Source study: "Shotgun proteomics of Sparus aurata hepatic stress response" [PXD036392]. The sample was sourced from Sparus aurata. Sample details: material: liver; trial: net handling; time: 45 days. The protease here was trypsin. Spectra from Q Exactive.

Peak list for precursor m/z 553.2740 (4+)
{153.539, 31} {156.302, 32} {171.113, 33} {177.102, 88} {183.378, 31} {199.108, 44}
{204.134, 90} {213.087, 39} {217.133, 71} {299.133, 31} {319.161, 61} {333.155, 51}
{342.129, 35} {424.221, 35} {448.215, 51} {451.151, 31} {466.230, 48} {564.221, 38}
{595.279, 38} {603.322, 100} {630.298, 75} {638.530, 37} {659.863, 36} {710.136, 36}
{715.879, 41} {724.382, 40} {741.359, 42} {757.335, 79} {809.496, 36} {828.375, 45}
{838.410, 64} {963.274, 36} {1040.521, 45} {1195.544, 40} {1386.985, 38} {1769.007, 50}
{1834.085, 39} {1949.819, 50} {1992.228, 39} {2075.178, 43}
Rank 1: GFQVAPEHHNAAIPFQFN(deam)GK (90%)
Mods: deamidation on N18 | Elemental formula: C102H144N28O28 | Calculated monoisotopic mass: 2209.0705 Da | Matched intensity: 30% | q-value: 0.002 | Protein: Cytoplasmic aconitate hydratase (ACO1, A0A671UBX0) | Taxon: Sparus aurata
Identified fragments: 204.134 = y2; 177.102 = a2; 630.298 = b12++; 838.410 = y7; 319.161 = y3; 448.215 = y4-H2O; 333.155 = b3; 466.230 = y4; 741.359 = y6